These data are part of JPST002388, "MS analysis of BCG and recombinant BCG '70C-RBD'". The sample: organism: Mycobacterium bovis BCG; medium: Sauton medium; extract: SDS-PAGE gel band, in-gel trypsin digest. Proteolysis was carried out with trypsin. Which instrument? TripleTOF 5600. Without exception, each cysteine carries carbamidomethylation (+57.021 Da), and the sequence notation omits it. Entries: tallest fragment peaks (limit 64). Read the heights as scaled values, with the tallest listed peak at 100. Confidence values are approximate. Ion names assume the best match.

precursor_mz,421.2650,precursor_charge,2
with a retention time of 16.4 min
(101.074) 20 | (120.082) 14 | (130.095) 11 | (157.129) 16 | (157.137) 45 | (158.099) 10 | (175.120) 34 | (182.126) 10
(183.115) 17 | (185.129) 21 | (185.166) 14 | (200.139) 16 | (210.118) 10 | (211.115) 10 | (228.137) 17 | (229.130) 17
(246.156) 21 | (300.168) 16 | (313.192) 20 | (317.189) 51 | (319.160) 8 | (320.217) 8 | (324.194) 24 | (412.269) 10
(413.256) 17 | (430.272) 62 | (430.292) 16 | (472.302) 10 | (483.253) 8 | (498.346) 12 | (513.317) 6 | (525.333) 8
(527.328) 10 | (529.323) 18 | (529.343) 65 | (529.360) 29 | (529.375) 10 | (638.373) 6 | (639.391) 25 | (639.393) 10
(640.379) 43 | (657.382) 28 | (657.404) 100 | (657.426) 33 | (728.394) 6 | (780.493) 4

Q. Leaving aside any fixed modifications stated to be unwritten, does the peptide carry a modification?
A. No, none.

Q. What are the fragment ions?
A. 175.120: y1; 246.156: y2; 317.189: y3; 430.272: y4; 529.343: y5; 657.404: y6; 185.129: b2; 313.192: b3; 412.269: b4; 525.333: b5; 229.130: y2-NH3; 300.168: y3-NH3; 413.256: y4-NH3; 640.379: y6-NH3; 157.137: a2; 200.139: internal-QV-CO; 228.137: internal-QV; 101.074: Q immonium

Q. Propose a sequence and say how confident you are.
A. ALQVLAAR
Estimated confidence: high
Runners-up: -

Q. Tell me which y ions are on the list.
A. y1, y2, y3, y4, y5 and y6.

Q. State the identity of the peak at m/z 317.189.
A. That peak, m/z 317.189, is y3: the last 3 residues (AAR), charge 1+.

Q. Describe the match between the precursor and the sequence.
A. The calculated m/z is 421.2663, so the error is -3.2 ppm.

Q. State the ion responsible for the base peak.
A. The peak at m/z 657.404 belongs to y6, i.e. the last 6 residues (QVLAAR), charge 1+.